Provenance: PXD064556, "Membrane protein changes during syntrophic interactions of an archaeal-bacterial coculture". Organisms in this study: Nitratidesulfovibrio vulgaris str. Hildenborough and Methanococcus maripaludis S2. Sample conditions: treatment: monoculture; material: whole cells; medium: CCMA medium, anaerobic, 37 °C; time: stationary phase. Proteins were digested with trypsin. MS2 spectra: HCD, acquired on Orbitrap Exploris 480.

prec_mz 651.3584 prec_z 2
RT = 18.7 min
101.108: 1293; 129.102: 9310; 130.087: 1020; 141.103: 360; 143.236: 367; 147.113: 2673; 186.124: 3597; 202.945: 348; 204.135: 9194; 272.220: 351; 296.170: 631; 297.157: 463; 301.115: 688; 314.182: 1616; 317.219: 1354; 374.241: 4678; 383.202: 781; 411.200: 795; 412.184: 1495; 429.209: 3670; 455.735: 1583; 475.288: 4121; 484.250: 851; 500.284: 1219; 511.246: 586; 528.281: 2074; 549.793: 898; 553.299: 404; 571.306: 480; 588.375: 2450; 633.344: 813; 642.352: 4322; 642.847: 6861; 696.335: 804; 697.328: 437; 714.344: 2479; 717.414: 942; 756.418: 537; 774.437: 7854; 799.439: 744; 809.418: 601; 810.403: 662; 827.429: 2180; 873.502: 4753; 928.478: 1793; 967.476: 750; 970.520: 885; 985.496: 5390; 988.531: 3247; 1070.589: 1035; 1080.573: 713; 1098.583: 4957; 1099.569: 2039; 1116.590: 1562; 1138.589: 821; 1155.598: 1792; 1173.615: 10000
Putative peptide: KGQDVGELTGLGK
Assignment confidence: 0.99
Next best: -
Chemical formula: C55H96N16O20
Calculated mass: 1300.6987 Da
Error: +2.7 ppm
Intensity explained: 95%
Backbone bonds with an ion: 12 of 12
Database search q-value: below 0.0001
Organism: Methanococcus maripaludis
Observed mass: 1300.702 Da
Interpreted peaks: 101.108 a1 | 129.102 y1-H2O | 130.087 y1-NH3 | 147.113 y1 | 186.124 b2 | 204.135 y2 | 296.170 b3-H2O | 297.157 b3-NH3 | 301.115 internal-GQD | 314.182 b3 | 317.219 y3 | 374.241 y4 | 411.200 b4-H2O | 412.184 b4-NH3 | 429.209 b4 | 455.735 b9-H2O++ | 475.288 y5 | 484.250 b10-H2O++ | 500.284 a5 | 511.246 b5-NH3 | 528.281 b5 | 549.793 b11++ | 588.375 y6 | 642.352 parent-H2O++ | 642.847 parent-NH3++ | 696.335 b7-H2O | 714.344 b7 | 717.414 y7 | 756.418 y8-H2O | 774.437 y8 | 809.418 b8-H2O | 810.403 b8-NH3 | 827.429 b8 | 873.502 y9 | 928.478 b9 | 967.476 b10-H2O | 970.520 y10-H2O | 985.496 b10 | 988.531 y10 | 1070.589 a11 | 1080.573 b11-H2O | 1098.583 b11 | 1099.569 y11-NH3 | 1116.590 y11 | 1155.598 b12 | 1173.615 y12